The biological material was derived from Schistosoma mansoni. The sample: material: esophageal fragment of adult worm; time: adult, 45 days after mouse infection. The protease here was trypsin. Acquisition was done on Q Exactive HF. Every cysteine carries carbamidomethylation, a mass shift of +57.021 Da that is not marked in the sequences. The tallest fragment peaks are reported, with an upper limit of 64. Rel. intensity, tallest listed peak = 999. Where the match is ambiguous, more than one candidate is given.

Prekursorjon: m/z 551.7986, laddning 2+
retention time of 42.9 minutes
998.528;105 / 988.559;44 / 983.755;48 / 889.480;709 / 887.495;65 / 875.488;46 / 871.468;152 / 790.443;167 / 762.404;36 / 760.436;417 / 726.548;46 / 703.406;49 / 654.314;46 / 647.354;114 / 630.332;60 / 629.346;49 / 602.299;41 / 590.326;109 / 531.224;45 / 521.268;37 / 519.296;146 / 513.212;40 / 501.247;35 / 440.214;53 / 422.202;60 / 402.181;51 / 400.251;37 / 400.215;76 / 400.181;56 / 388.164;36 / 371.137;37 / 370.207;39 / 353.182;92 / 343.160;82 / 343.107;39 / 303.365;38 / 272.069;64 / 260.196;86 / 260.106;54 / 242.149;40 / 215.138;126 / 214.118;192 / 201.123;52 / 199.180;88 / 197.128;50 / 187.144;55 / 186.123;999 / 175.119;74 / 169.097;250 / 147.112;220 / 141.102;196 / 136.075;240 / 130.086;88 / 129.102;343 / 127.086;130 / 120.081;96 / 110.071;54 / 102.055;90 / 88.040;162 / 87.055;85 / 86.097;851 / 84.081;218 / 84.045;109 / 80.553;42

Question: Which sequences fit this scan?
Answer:
- NVEIQCVIK, 99%

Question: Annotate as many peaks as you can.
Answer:
147.112: y1
260.196: y2
519.296: y4
647.354: y5
760.436: y6
889.480: y7
214.118: b2
343.160: b3
129.102: y1-H2O
130.086: y1-NH3
630.332: y5-NH3
871.468: y7-H2O
87.055: a1
186.123: a2
242.149: internal IQ
260.106: internal CV
388.164: internal QCV
402.181: internal IQC
501.247: internal IQCV
531.224: internal EIQC
84.045: immonium E-H2O
84.081: immonium K-NH3
86.097: immonium L/I
102.055: immonium E

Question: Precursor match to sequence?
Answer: The deviation from the calculated m/z of 551.7999 is -2.3 ppm.